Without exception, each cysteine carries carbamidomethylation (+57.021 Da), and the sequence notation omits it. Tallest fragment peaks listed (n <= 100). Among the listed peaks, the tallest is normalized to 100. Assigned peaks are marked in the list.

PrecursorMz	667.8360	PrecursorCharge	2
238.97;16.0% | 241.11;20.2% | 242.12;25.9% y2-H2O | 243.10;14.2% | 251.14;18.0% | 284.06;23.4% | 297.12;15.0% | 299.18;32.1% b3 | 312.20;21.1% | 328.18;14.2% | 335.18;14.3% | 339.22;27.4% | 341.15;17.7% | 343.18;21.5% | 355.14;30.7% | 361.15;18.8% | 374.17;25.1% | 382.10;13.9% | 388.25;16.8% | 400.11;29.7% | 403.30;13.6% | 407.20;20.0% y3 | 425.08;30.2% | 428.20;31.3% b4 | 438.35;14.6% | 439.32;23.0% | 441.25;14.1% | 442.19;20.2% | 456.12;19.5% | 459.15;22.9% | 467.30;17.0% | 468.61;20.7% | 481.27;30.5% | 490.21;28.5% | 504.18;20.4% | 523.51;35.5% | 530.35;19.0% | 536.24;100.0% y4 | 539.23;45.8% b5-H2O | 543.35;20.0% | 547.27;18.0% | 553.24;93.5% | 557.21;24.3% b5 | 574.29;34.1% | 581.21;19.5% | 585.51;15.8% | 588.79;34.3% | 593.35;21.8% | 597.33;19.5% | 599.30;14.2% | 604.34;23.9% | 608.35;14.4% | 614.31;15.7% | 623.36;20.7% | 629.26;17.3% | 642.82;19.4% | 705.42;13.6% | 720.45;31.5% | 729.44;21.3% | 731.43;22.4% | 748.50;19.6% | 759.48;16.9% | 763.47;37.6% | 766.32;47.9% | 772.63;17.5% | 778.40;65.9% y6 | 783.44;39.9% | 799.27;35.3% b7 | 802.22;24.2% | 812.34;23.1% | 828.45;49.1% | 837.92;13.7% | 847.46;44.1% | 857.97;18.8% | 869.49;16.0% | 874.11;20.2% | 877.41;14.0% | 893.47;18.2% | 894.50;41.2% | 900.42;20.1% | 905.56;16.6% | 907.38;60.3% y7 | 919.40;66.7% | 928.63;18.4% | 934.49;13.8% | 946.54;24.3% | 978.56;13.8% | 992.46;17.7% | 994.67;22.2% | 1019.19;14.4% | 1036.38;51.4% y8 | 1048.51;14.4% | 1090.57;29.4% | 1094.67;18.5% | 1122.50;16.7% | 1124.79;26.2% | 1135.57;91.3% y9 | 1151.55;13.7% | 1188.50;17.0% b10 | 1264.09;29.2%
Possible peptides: {"AQVEEELEM(ox)LK": "firm, 99%"}
Calculated monoisotopic mass: 1333.6435 Da
Explained intensity: 23%
Bond coverage: 7 of 10
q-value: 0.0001
Order not shown by the fragments: A1-Q2, E6-L7, M9-L10

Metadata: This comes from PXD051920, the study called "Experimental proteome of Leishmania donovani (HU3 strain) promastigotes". The sample was prepared from Leishmania donovani. Deep proteome profiling of Leishmania donovani HU3 promastigotes used for proteogenomic re-annotation of the genome, including new protein-coding genes, N-terminal extensions and post-translational modifications. A single cultured sample was digested by different procedures (S-Trap or in-gel, trypsin or chymotrypsin) and analysed by LC-MS/MS; there are no experimental groups. Recorded for this sample: strain: HU3; material: promastigote cells; time: mid-logarithmic growth phase; medium: RPMI with 10% fetal bovine serum and hemin. Proteins were subjected to digestion with trypsin. Instrument | LTQ Orbitrap Velos. Low-resolution MS/MS; allow 0.5 m/z on fragment masses.